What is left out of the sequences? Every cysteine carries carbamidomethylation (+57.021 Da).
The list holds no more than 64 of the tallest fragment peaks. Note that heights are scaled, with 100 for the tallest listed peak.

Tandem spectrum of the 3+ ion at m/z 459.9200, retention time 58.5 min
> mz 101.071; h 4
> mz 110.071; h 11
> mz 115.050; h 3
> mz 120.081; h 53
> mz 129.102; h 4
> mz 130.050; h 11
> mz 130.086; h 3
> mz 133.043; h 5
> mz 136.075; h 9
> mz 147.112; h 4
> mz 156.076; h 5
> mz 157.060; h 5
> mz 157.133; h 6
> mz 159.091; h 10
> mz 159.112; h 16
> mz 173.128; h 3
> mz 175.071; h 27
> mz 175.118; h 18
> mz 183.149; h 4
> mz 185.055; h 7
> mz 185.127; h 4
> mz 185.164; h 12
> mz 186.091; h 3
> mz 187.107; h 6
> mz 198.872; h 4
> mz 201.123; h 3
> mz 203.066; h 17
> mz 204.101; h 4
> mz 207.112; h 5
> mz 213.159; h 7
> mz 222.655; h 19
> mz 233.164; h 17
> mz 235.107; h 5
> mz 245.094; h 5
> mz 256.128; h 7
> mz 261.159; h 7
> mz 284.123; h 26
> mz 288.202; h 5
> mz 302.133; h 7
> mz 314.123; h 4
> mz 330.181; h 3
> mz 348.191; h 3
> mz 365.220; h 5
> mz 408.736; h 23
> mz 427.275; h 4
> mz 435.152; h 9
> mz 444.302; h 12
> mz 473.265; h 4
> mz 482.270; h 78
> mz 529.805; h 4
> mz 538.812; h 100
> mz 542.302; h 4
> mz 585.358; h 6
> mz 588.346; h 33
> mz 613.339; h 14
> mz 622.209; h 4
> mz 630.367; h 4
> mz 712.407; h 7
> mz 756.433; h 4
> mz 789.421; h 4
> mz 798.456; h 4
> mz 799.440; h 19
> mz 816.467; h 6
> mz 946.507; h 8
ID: DSVLFSVADRLR
Confidence: 0.99
Elemental formula: C60H100N18O19
Monoisotopic mass: 1376.7412 Da
Error: -2.2 ppm
Matched intensity: 80%
Source protein: Microtubule-actin cross-linking factor 1, isoforms 1/2/3/4/5 (MACF1, Q9UPN3)
Position in protein: 1006-1017
Organism: Homo sapiens
Order taken from the database: D1-S2, A8-D9
Peak annotations: y1 175.118, y2 288.202, y3 444.302, y3++ 222.655, y5 630.367, y6++ 365.220, y7 816.467, y7++ 408.736, y8++ 482.270, y9++ 538.812, y10++ 588.346, b2 203.066, b3 302.133, y3-NH3 427.275, y4-NH3 542.302, y5-NH3 613.339, y6-NH3 712.407, y7-H2O 798.456, y7-NH3 799.440, y8-NH3 946.507, y8-H2O++ 473.265, y9-H2O++ 529.805, b2-H2O 185.055, b3-H2O 284.123, a2 175.071, int. SV-CO 159.112, int. VL-CO 185.164, int. SV 187.107, int. FS-CO 207.112, int. VL 213.159, int. LF-CO 233.164, int. FS 235.107, int. LF 261.159, int. LFS-H2O 330.181, int. LFS 348.191, F immonium 120.081

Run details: Sampled organism(s): Homo sapiens. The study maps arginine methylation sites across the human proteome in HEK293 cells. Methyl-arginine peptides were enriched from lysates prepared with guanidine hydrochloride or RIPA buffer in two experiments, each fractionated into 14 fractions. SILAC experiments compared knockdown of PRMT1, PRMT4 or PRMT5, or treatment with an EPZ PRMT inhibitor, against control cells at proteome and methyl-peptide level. Sample details: strain: HEK293; material: cells; extract: total proteome; method: SILAC labelling; fraction: 07. The sample was digested using trypsin. Fragmentation by HCD.